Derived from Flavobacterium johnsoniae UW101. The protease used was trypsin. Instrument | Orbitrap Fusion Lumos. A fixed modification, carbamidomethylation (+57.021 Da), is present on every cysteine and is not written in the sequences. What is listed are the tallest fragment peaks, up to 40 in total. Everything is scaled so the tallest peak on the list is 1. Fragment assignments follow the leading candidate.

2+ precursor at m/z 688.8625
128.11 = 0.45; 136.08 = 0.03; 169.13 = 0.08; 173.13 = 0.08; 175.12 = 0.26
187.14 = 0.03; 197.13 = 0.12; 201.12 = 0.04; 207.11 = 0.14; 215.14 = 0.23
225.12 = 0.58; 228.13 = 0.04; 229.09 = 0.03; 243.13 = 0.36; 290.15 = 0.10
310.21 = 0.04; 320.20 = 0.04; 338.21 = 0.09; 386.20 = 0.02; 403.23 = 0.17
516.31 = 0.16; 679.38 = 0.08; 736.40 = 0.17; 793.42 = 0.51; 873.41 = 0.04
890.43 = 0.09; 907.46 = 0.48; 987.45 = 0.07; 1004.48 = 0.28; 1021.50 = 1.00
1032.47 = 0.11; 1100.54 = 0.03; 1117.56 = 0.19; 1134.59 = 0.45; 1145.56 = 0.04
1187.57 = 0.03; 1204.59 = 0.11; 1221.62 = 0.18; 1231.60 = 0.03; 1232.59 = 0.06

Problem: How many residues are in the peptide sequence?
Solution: The peptide is 12 residues long.

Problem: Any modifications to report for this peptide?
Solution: Yes, this peptide carries acetylation on the N-terminus.

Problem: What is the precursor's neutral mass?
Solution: 1375.710 Da [(m/z − 1.00728) × 2].

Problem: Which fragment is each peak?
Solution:
| m/z | ion |
|---|---|
| 1021.50 | y9+ |
| 225.12 | b2-H2O+ |
| 793.42 | y7+ |
| 907.46 | y8+ |
| 128.11 | a1+ |
| 1134.59 | y10+ |
| 243.13 | b2+ |
| 1004.48 | y9-NH3+ |
| 175.12 | y1+ |
| 215.14 | a2+ |
| 1117.56 | y10-NH3+ |
| 1221.62 | y11+ |
| 403.23 | y3+ |
| 736.40 | y6+ |
| 516.31 | y4+ |
| 1204.59 | y11-NH3+ |
| 290.15 | y2+ |
| 890.43 | y8-NH3+ |
| 338.21 | b3-H2O+ |
| 679.38 | y5+ |
| 173.13 | int(SI-CO) |
| 201.12 | int(SI) |
| 228.13 | int(IN) |
| 136.08 | immonium Y |
| 229.09 | int(NN) |
| 386.20 | y3-NH3+ |

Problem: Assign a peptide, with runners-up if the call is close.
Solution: [+42.0106]-LSINNGGYILDR
Estimated confidence: 85%

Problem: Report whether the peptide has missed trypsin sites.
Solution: No missed cleavages.

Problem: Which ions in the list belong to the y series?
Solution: y1, y2, y3, y4, y5, y6, y7, y8, y9, y10 and y11.

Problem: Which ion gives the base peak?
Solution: m/z 1021.50 is labelled y9+, which refers to the last 9 residues (NNGGYILDR), charge 1+.

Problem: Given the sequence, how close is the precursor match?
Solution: m/z (calc) = 688.8621; error = +0.6 ppm.